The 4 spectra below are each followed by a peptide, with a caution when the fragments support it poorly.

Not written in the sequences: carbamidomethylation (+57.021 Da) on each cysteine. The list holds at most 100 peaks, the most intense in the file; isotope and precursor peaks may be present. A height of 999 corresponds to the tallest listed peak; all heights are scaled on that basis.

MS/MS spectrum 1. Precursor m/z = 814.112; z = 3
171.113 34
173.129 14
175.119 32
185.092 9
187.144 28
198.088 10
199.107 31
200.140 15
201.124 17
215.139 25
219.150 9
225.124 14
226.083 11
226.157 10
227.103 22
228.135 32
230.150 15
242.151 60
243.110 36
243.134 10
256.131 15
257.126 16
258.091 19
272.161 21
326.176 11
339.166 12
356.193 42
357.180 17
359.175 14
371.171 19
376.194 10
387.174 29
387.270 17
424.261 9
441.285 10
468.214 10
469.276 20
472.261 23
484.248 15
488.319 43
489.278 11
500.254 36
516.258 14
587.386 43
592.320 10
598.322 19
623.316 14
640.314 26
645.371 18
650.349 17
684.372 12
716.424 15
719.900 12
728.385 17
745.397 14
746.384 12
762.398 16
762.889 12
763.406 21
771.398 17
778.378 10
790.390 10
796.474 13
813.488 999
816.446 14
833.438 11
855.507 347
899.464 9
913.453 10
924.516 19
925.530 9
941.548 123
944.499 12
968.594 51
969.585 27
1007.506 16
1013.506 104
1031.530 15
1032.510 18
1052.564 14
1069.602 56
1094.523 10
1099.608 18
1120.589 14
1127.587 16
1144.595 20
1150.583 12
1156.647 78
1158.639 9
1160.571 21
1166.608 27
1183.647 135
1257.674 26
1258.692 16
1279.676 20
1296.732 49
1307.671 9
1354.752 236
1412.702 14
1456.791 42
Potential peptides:
- LQNLEFAQSLLNQQPEVTIVR (confidence 0.99)
PTMs: none | Monoisotopic mass: 2439.3122 Da | Observed mass: 2439.314 Da
Explained peaks: y1 (175.12), y3 (387.27), y4 (488.32), y5 (587.39), y6 (716.42), y8 (941.55), y9 (1069.60), y10 (1183.65), y10^2+ (592.32), y11 (1296.73), b2 (242.15), b3 (356.19), b4 (469.28), b5 (598.32), b6 (745.40), b8 (944.50), b9 (1031.53), b10 (1144.60), b11 (1257.67), y8-17 (924.52), y9-17 (1052.56), y10-17 (1166.61), y11-17 (1279.68), b2-17 (225.12), b3-17 (339.17), b9-18 (1013.51), b10-17 (1127.59), a4 (441.29), int NLE (357.18), int NQQ (371.17)

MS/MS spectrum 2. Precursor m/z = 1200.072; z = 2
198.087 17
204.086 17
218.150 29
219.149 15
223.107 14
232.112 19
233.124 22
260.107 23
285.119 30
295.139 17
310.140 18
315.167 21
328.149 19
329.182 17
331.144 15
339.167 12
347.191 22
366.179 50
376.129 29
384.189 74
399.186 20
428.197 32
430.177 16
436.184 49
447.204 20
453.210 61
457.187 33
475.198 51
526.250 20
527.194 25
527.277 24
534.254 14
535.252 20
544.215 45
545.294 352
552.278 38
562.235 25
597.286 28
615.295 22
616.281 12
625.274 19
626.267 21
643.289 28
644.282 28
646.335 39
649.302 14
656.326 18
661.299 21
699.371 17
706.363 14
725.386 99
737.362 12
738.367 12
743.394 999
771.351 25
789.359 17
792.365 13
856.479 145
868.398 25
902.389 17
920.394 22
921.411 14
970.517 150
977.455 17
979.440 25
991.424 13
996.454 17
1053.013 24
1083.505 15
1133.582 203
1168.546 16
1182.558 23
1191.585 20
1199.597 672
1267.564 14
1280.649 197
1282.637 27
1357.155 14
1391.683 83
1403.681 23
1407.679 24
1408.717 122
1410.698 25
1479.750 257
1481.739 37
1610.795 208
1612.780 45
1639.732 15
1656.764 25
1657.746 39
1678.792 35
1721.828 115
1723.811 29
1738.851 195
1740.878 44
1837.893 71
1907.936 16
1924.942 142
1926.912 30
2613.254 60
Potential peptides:
- GSACVSVQMAQFYNIPTPTEAK (confidence 0.99)
PTMs: only the fixed ones | Monoisotopic mass: 2398.1297 Da | Observed mass: 2398.129 Da
Explained peaks: y2 (218.15), y3 (347.19), y5 (545.29), y6 (646.34), y7 (743.39), y8 (856.48), y9 (970.52), y10 (1133.58), y11 (1280.65), y12 (1408.72), y13 (1479.75), y14 (1610.80), y15 (1738.85), y16 (1837.89), y17 (1924.94), b4 (376.13), b5 (475.20), b6 (562.24), b7 (661.30), b8 (789.36), b9 (920.39), b10 (991.42), b15 (1656.76), y3-18 (329.18), y5-18 (527.28), y7-18 (725.39), y12-17 (1391.68), y15-17 (1721.83), y17-17 (1907.94), y19-18^2+ (1083.51), b3-18 (198.09), b5-18 (457.19), b6-18 (544.22), b7-18 (643.29), b8-18 (771.35), b9-18 (902.39), b15-17 (1639.73), a5 (447.20), int CV-28 (232.11), int CV (260.11), int PTE-18 (310.14), int SVQ (315.17), int PTE (328.15), int ACV (331.14), int PTEA (399.19), int PTPTE (526.25), int PTPTEA (597.29)

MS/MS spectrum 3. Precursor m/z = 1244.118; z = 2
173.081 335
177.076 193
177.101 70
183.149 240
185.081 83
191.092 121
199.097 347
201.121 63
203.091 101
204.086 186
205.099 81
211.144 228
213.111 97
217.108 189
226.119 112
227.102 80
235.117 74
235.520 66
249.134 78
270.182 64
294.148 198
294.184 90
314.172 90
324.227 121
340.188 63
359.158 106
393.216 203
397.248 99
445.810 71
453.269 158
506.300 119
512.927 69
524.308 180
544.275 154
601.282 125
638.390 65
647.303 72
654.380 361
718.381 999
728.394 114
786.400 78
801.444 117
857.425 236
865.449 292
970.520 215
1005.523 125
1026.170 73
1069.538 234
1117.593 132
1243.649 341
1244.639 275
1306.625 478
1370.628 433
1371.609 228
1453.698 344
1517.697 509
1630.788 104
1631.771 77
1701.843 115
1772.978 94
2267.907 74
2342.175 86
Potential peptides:
- GFEPILEALFGEDGFFPDIVM[Oxidation]K (confidence 0.90)
PTMs: oxidation on M21 | Monoisotopic mass: 2486.2080 Da | Observed mass: 2486.221 Da
Explained peaks: y2 (294.15), y3 (393.22), y4 (506.30), y6 (718.38), y7 (865.45), y9 (1069.54), y12 (1370.63), y13 (1517.70), y14 (1630.79), b2 (205.10), b5 (544.28), b7 (786.40), b9 (970.52), b10 (1117.59), y6-64 (654.38), y12-64 (1306.63), y13-64 (1453.70), a2 (177.10), int PI-28 (183.15), int PI (211.14), int EP (227.10), int LEA (314.17), int PIL (324.23), int EPI (340.19), int EPIL (453.27), int PILEA (524.31)

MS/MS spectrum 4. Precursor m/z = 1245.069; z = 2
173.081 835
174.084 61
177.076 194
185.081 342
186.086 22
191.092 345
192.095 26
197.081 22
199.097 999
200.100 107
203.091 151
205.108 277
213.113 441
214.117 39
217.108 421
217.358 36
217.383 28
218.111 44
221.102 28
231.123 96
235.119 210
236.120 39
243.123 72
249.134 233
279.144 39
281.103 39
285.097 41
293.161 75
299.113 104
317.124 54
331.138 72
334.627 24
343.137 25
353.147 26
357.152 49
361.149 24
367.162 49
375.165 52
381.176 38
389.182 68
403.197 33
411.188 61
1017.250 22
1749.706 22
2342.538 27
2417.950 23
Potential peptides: no confident match
Observed mass: 2488.123 Da

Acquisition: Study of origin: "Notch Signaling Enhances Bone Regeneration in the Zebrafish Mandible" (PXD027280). The sample derives from Danio rerio. Enzymatic digestion was performed using trypsin. Measurements were performed with Q Exactive HF as the instrument. The peak lists were processed by MaxQuant, which moves fragments of known charge to their 1+ m/z.